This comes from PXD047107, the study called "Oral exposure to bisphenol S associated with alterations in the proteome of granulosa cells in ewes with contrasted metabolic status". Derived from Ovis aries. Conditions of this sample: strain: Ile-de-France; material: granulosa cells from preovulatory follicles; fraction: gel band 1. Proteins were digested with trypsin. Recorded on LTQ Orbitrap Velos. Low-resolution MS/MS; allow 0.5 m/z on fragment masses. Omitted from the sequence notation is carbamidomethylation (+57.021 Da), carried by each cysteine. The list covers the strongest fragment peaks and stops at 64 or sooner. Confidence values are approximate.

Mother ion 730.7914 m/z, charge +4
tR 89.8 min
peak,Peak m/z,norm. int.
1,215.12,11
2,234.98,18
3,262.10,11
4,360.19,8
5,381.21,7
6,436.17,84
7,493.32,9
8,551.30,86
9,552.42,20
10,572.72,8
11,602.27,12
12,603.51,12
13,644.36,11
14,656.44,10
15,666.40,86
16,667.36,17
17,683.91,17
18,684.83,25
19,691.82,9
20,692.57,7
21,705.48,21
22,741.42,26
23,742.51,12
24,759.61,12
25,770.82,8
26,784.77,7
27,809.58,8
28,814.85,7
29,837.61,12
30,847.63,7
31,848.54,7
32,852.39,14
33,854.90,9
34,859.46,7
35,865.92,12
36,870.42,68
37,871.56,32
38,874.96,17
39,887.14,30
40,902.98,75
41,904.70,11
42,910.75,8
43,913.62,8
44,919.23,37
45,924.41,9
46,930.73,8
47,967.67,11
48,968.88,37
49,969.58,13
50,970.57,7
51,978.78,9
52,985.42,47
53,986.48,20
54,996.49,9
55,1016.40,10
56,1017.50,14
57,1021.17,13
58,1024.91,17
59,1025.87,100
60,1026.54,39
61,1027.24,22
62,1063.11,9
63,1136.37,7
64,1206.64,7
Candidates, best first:
- LTYAYFIGGDAGDAFDGYDFGDDSSDK, carrying a calcium ion in place of two protons (+37.947 Da) at an undetermined site (confidence 90%)
Explained peaks:
b_2 215.12
y_2 262.10
b_3-H2O 360.19
y_4 436.17
y_9++ 493.32
y_5 551.30
y_5 isotope 552.42
y_6 666.40
y_6 isotope 667.36
b_13++ 691.82
b_6-H2O 741.42
b_6-H2O isotope 742.51
y_8-H2O 852.39
y_16-H2O++ 865.92
y_8 870.42
y_8 isotope 871.56
y_16++ 874.96
b_17++ 887.14
y_17++ 910.75
b_18++ 968.88
y_9 985.42
y_19++ 996.49
y_20++ 1024.91
b_19++ 1025.87